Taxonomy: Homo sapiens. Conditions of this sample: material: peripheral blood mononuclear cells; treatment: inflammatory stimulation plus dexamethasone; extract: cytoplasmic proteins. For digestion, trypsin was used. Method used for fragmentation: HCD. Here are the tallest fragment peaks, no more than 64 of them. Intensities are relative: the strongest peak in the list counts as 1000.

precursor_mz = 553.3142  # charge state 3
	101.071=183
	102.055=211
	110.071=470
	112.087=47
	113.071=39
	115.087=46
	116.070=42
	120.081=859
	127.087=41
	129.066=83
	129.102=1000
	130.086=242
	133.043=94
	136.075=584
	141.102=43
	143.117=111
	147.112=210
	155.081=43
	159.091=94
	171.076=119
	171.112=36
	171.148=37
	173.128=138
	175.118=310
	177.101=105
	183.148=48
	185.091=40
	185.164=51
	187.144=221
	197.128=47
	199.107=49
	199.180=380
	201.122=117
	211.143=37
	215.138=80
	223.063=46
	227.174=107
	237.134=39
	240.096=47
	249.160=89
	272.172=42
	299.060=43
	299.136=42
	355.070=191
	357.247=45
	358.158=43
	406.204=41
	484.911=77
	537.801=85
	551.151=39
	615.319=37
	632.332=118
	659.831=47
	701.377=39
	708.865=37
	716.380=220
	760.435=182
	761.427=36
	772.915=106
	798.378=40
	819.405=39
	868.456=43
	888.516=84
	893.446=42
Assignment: ILIEDWKKAREEK (99%)
Modified residues: none; Chemical formula: C75H124N20O22; Theoretical neutral mass: 1656.9199 Da; Backbone bonds with an ion: 8 of 12; Protein's organism: Homo sapiens; Residues whose order the peaks leave open: E4-D5, A9-E12
Marked peaks: 102.055 is E immonium, 112.087 is R-NH3 immonium, 129.102 is y1-H2O, 130.086 is y1-NH3, 147.112 is y1, 159.091 is W immonium, 199.180 is a2, 227.174 is b2, 358.158 is internal-IED, 537.801 is y8²⁺, 632.332 is y5, 659.831 is y10²⁺, 716.380 is y11²⁺, 760.435 is y6, 772.915 is y12²⁺, 888.516 is y7